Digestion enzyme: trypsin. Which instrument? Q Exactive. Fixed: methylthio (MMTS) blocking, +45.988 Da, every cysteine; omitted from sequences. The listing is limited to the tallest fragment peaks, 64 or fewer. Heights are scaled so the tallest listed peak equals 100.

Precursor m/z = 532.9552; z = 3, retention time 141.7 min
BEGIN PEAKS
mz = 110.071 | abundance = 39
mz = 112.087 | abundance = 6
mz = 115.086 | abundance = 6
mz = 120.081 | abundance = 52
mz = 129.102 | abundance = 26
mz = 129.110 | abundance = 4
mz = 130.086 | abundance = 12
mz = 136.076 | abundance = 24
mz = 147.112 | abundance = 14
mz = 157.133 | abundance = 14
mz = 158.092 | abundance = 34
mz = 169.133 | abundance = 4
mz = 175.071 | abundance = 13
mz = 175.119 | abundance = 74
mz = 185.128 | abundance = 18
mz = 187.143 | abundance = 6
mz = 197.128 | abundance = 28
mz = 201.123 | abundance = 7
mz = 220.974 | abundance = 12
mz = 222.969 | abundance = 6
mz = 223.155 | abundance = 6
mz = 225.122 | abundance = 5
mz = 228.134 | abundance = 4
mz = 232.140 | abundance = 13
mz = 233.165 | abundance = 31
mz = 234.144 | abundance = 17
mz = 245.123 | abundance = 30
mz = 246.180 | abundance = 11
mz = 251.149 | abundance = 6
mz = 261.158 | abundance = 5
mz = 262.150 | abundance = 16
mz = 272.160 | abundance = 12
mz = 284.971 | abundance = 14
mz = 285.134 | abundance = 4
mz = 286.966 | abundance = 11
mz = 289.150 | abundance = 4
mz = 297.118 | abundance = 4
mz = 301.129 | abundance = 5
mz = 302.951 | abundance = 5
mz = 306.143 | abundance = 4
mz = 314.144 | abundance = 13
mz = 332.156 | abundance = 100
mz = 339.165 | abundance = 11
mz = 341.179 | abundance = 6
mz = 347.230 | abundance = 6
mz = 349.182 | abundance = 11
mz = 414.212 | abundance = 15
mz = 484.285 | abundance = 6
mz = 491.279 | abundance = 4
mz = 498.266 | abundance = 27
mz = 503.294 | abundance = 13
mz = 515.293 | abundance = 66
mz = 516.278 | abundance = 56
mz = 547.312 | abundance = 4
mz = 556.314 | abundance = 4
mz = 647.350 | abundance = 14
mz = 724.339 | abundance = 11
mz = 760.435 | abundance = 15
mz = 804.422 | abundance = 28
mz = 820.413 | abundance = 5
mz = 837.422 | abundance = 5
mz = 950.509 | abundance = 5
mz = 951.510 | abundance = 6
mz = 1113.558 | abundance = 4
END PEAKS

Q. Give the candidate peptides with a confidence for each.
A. [Gln->pyro-Glu]-QLNFHTILYHISK (secure)

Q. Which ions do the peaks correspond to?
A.
ion	m/z
Imm-F	120.081
Imm-H	110.071
a2	197.128
y1-H2O	129.102
Imm-Y	136.076
y2	234.144
internal LYH	414.212
y6	760.435
y5	647.350
y1	147.112
y1-NH3	130.086
b6	724.339
b3	339.165
y3	347.230
y4	484.285
b7	837.422
b8	950.509
b2	225.122
y9-H2O 2+	547.312
y9 2+	556.314

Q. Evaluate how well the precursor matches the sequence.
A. Error -1.4 ppm vs. calculated m/z 532.9559.

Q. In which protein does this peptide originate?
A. Ribosomal lysine N-methyltransferase 2 (RKM2, Q03942), residues 57 to 69.